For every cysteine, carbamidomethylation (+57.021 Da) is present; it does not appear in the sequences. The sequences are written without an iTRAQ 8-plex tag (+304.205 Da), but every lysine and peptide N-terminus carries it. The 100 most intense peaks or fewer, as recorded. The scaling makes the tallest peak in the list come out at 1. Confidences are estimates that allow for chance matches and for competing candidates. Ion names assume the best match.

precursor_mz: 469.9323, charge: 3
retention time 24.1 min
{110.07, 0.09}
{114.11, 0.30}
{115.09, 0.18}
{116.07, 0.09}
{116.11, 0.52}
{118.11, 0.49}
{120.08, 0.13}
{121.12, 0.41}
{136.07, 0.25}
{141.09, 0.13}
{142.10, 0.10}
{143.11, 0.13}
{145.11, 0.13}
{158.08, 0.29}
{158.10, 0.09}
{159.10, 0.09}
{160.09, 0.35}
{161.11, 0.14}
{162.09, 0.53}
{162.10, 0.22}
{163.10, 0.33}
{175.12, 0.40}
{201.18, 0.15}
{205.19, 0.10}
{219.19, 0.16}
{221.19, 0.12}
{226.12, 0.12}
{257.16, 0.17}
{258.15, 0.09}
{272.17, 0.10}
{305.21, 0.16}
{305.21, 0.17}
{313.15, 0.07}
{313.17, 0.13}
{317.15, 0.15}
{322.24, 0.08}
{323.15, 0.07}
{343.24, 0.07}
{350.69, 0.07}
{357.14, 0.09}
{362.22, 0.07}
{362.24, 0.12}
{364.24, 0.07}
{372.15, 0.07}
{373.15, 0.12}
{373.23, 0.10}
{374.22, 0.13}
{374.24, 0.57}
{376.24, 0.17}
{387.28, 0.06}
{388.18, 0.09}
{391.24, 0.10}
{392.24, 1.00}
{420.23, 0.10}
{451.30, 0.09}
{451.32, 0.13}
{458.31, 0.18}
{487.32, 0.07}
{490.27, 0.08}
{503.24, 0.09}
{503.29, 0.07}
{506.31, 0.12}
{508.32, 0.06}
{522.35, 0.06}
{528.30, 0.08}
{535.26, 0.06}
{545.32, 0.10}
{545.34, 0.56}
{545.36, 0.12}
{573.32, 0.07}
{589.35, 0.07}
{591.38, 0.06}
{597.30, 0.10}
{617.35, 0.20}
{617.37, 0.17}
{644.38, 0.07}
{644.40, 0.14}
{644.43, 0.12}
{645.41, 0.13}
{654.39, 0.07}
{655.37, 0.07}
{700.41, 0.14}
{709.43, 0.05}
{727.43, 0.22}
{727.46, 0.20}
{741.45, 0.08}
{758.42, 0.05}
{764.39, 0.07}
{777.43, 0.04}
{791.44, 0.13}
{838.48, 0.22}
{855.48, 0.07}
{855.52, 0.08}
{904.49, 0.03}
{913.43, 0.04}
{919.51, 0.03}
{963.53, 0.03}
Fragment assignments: [(175.12, "y1 +R"), (458.31, "y4 +AIV"), (545.34, "y5 +S"), (644.40, "y6 +V"), (791.44, "y7 +M(ox)"), (919.51, "y8 +Q"), (392.24, "b1 +S"), (617.35, "b3 +PQ"), (764.39, "b4 +M(ox)"), (257.16, "y2-NH3"), (727.43, "y7-CH4SO"), (364.24, "a1"), (589.35, "a3"), (305.21, "whole tag"), (114.11, "reporter ion"), (116.11, "reporter ion"), (118.11, "reporter ion"), (121.12, "reporter ion")]
Proposed sequence: SPQM(ox)VSAIVR - 0.99
PTMs: oxidation on M4
Calculated mass: 1406.7858 Da
Error: -7.6 ppm
Protein match: Catenin beta 1 (CTNNB1, A0ABI7WMP4)
Organism: Felis catus
Order taken from the database: A7-V9

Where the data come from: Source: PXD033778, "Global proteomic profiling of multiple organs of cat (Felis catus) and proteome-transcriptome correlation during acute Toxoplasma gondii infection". Sample origin: Felis catus. Conditions of this sample: time: 7 days post-infection. The proteins had been digested by trypsin. These spectra were measured on TripleTOF 5600.